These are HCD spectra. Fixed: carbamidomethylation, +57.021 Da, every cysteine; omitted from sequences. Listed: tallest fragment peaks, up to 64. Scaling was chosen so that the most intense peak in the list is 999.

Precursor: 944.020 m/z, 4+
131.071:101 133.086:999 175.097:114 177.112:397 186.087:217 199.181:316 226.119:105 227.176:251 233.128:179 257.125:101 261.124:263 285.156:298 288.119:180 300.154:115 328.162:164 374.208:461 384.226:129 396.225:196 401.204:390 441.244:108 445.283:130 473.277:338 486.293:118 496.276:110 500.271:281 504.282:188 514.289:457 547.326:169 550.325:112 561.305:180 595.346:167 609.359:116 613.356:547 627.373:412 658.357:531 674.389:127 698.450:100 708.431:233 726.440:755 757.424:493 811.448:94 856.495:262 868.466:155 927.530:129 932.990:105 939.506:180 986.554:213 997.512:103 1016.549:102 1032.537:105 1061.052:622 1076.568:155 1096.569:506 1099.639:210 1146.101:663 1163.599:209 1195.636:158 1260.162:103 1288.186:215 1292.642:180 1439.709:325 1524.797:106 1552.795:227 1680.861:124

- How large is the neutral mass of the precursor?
  The m/z less the proton mass (1.00728), all multiplied by 4, is 3772.051 Da.

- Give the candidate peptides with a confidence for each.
  * ILTDALVPYLVGQVVAGAQALQLFESHAGHLGPQLF 99%

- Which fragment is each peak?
  186.087,internal GQ
199.181,a2
226.119,internal PQ
227.176,b2
233.128,internal PY-28
257.125,internal GAQ
261.124,internal PY
285.156,internal VGQ
288.119,internal TDA
300.154,internal DAL
328.162,internal AGAQ
374.208,internal PYL
384.226,internal VGQV
396.225,internal LGPQ
401.204,internal LTDA
441.244,internal QALQ
473.277,internal LVPY
486.293,a5
496.276,b5-18
504.282,y4
514.289,b5
561.305,y5
609.359,b6-18
627.373,b6
658.357,internal PYLVGQ
674.389,y6
698.450,a7
708.431,b7-18
726.440,b7
811.448,y7
868.466,y8
932.990,y17(2+)
939.506,y9
986.554,b9
1016.549,y29(3+)
1032.537,y19(2+)
1061.052,y20(2+)
1076.568,y10
1096.569,y21(2+)
1099.639,b10
1146.101,y22(2+)
1163.599,y11
1195.636,y23(2+)
1288.186,y25(2+)
1292.642,y12
1439.709,y13
1552.795,y14
1680.861,y15

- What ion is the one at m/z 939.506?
  The signal at m/z 939.506 corresponds to y9, namely the last 9 residues (AGHLGPQLF), charge 1+.

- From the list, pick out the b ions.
  b2, b5, b6, b7, b9 and b10.

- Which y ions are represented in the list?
  y4, y5, y6, y7, y8, y9, y10, y11, y12, y13, y14, y15, y17, y19, y20, y21, y22, y23, y25 and y29.